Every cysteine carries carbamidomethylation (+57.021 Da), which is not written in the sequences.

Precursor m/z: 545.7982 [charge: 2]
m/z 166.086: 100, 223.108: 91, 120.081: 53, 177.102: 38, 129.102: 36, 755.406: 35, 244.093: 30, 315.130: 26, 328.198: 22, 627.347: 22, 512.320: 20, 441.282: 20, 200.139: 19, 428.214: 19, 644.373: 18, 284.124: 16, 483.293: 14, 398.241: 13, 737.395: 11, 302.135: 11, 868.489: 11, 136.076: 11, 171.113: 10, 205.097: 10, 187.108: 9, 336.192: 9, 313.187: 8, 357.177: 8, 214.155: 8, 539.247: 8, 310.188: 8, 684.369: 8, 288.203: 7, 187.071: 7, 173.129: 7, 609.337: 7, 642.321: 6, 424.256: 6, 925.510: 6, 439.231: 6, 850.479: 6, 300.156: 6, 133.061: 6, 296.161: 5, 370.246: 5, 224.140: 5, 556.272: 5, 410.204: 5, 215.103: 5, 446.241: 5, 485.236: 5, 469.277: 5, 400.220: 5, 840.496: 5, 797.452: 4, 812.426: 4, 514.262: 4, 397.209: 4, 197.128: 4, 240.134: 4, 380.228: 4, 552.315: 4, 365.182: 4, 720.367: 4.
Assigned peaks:
- y1 +F, 166.086
- y2 +G, 223.108
- y3 +L, 336.192
- b2 +AK, 200.139
- b3 +Q, 328.198
- b4 +L, 441.282
- b5 +A, 512.320
- b6 +D, 627.347
- b7 +Q, 755.406
- b8 +L, 868.489
- b9 +G, 925.510
- y2-H2O, 205.097
- y4-H2O, 446.241
- b3-H2O, 310.188
- b4-NH3, 424.256
- b6-H2O, 609.337
- b7-H2O, 737.395
- b8-H2O, 850.479
- a8, 840.496
- internal-LG, 171.113
- internal-AD, 187.071
- internal-DQ, 244.093
- internal-LAD, 300.156
- internal-QLA, 313.187
- internal-ADQ, 315.130
- internal-DQL, 357.177
- internal-KQL, 370.246
- internal-QLAD, 428.214
- immonium F, 120.081
Leading candidate: AKQLADQLGF 0.99
Modifications: none; Elemental formula: C49H79N13O15; Precursor error: -0.0 ppm; Explained intensity: 66%; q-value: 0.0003; Taxon: Caenorhabditis elegans; Measured neutral mass: 1089.582 Da; Residues whose order the peaks leave open: A1-K2

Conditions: This one is from Caenorhabditis elegans. The study asks whether the disordered C-terminal domain of the synaptonemal complex protein SYP-4 carries phosphorylation sites that regulate meiotic crossovers in C. elegans. HA-tagged SYP-4 was immunoprecipitated from meiotic nuclei of synchronised young adults (three biological replicates; two trypsin-digested, one chymotrypsin-digested) and analysed for phosphosites. There are no treatment or genotype comparisons. Sample conditions: strain: syp-4::ha(ie29); gfp::cosa-1(meIs8); genotype: HA-tagged SYP-4, GFP-tagged COSA-1; material: meiotic nuclei from germline; time: young adult (48 hours after L1); medium: peptone-enriched nematode growth medium with E. coli OP50; treatment: bait: anti-HA antibody (SYP-4::HA); extract: anti-HA immunoprecipitation, in-gel digestion. For digestion, chymotrypsin was used.